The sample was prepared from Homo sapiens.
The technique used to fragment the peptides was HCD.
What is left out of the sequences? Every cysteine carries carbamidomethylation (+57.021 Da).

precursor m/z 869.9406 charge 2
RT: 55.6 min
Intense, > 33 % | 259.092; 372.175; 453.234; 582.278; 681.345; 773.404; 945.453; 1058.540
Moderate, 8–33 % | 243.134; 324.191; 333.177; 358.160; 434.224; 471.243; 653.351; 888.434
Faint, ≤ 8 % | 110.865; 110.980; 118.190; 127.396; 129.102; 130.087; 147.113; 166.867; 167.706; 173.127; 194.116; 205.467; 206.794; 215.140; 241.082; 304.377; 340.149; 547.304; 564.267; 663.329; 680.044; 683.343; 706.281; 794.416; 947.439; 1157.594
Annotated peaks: 129.102 y1-18, 130.087 y1-17, 147.113 y1, 215.140 int. LT, 241.082 int. EE-18, 243.134 int. LE, 259.092 int. EE, 324.191 b3, 333.177 y3, 340.149 int. EEV-18, 358.160 int. EEV, 372.175 int. LEE, 434.224 y4, 453.234 b4, 471.243 int. VLEE, 547.304 y5, 564.267 b5-18, 582.278 b5, 653.351 a6, 663.329 b6-18, 681.345 b6, 773.404 y7, 888.434 y8, 945.453 y9, 1058.540 y10, 1157.594 y11
Top candidate: [Gln->pyro-Glu]-QVLEEVLGDPELTGEK (very strong, 99%)
Mods: cyclisation to pyroglutamate on the N-terminus | Formula: C76H123N17O29 | Calculated mass: 1737.8673 Da | Mass error: -0.4 ppm | Share of listed intensity explained: 94% | Bonds covered: 11 of 15 | Protein match: Connector enhancer of kinase suppressor of ras 1 (CNKSR1, Q969H4) | Position in protein: 638-653 | Neutral mass: 1737.867 Da